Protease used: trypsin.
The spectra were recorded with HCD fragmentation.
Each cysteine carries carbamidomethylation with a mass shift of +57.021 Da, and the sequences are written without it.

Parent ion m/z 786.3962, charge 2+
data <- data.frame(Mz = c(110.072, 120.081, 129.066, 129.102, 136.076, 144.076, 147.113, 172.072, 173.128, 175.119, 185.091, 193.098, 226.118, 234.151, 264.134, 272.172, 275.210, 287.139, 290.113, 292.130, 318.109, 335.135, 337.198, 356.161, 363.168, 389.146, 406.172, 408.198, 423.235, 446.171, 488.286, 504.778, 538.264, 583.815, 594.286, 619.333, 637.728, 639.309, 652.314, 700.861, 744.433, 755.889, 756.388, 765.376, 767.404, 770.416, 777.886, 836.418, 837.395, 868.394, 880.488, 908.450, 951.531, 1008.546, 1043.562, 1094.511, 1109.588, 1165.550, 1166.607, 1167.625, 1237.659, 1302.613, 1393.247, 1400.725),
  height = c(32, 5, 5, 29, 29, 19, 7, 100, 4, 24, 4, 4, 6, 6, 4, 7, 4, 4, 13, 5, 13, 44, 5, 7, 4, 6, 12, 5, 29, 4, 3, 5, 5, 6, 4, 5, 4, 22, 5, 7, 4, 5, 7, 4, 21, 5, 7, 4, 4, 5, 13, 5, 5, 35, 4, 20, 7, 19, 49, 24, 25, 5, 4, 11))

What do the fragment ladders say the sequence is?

Precursor (2+) at m/z 786.3962: neutral mass 1570.778 Da.

y ions: C-terminus first, starting mass water plus a proton (19.018):
y1 175.119: +156.101 = R
y3 423.235: +248.116 = perhaps F + T (order unknown)
y4 538.264: +115.029 = D
y5 639.309: +101.045 = T
y6 767.404: +128.095 = K
y7 880.488: +113.084 = L/I
y8 951.531: +71.043 = A
y9 1008.546: +57.015 = G
y10 1109.588: +101.042 = T
y11 1166.607: +57.019 = G
y12 1237.659: +71.052 = A
y13 1400.725: +163.066 = Y
Mass difference, last y ion to MH+: 171.06 = perhaps G + N (order unknown)

Stepping through the b ions from the N-terminus, beginning from a proton (1.007):
b(n) 172.072: +171.065 = perhaps G + N (order unknown)
b(n) 335.135: +163.063 = Y
b(n) 406.172: +71.037 = A

From these steps alone: <171.065>YAGTGALKTD<248.116>R. L = Leu or Ile.

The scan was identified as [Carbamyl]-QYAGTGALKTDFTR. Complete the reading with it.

171.065 = [Carbamyl]-Q (calculated 171.064)
248.116 = FT (calculated 248.116)
Calculated mass 1570.774 Da; observed 1570.778 Da.

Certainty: 99%
Ions assigned: 120.081 is immonium F, 129.066 is int AG, 136.076 is immonium Y, 144.076 is a1, 172.072 is b1, 175.119 is y1, 292.130 is int YAG, 318.109 is b2-NH3, 335.135 is b2, 389.146 is b3-NH3, 406.172 is b3, 423.235 is y3, 446.171 is b4-NH3, 504.778 is y9²⁺, 538.264 is y4, 583.815 is y11²⁺, 619.333 is y12²⁺, 639.309 is y5, 700.861 is y13²⁺, 767.404 is y6, 777.886 is p-NH3²⁺, 880.488 is y7, 951.531 is y8, 1008.546 is y9, 1109.588 is y10, 1166.607 is y11, 1237.659 is y12, 1400.725 is y13